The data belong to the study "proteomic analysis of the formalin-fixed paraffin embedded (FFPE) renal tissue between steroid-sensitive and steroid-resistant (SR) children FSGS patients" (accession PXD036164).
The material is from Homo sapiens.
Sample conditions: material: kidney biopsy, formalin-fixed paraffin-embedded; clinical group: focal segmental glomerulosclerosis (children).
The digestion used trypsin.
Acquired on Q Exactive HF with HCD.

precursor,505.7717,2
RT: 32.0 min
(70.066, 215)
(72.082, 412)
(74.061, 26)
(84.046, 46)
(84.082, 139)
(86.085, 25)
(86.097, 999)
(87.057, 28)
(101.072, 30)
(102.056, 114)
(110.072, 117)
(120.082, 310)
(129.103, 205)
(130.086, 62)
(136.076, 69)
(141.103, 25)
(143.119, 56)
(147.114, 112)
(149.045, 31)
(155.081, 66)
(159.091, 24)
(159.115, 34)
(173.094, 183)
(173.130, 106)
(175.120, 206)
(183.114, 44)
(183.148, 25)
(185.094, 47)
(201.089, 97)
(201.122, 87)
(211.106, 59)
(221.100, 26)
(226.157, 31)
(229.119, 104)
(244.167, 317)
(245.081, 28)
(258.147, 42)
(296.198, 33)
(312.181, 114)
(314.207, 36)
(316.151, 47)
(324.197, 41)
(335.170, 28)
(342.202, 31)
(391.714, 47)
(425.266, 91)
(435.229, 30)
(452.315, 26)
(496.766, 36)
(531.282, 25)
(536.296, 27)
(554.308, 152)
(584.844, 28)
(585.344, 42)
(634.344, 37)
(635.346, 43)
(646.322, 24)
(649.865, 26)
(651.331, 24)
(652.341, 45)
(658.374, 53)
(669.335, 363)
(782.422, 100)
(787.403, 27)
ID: [+27.9949]-LSLDELHR [highly likely, 85%]; else another sequence or form [less likely, 15%]
PTMs: formylation on the N-terminus
Molecular formula: C43H71N13O15
Error: +9.5 ppm
Explained intensity: 47%
Backbone bonds with an ion: 7 of 7
Protein: Sodium/potassium-transporting ATPase subunit alpha-1 (ATP1A1, P05023)
Protein's organism: Homo sapiens
Identified fragments:
(70.066, 215) "none"
(72.082, 412) "none"
(74.061, 26) "none"
(84.046, 46) "imm(E-H2O)"
(84.082, 139) "none"
(86.085, 25) "none"
(86.097, 999) "imm(L/I)"
(87.057, 28) "none"
(101.072, 30) "none"
(102.056, 114) "imm(E)"
(110.072, 117) "imm(H)"
(120.082, 310) "none"
(129.103, 205) "none"
(130.086, 62) "none"
(136.076, 69) "none"
(141.103, 25) "none"
(143.119, 56) "none"
(147.114, 112) "none"
(149.045, 31) "none"
(155.081, 66) "none"
(159.091, 24) "none"
(159.115, 34) "none"
(173.094, 183) "none"
(173.130, 106) "none"
(175.120, 206) "y1"
(183.114, 44) "none"
(183.148, 25) "none"
(185.094, 47) "none"
(201.089, 97) "none"
(201.122, 87) "a2"
(211.106, 59) "b2-H2O"
(221.100, 26) "none"
(226.157, 31) "none"
(229.119, 104) "b2"
(244.167, 317) "none"
(245.081, 28) "none"
(258.147, 42) "none"
(296.198, 33) "none"
(312.181, 114) "y2"
(314.207, 36) "a3"
(316.151, 47) "int(SLD)"
(324.197, 41) "b3-H2O"
(335.170, 28) "y5 2+"
(342.202, 31) "b3"
(391.714, 47) "y6 2+"
(425.266, 91) "y3"
(435.229, 30) "y7 2+"
(452.315, 26) "none"
(496.766, 36) "precursor-H2O 2+"
(531.282, 25) "none"
(536.296, 27) "y4-H2O"
(554.308, 152) "y4"
(584.844, 28) "none"
(585.344, 42) "none"
(634.344, 37) "none"
(635.346, 43) "none"
(646.322, 24) "none"
(649.865, 26) "none"
(651.331, 24) "y5-H2O"
(652.341, 45) "none"
(658.374, 53) "none"
(669.335, 363) "y5"
(782.422, 100) "y6"
(787.403, 27) "none"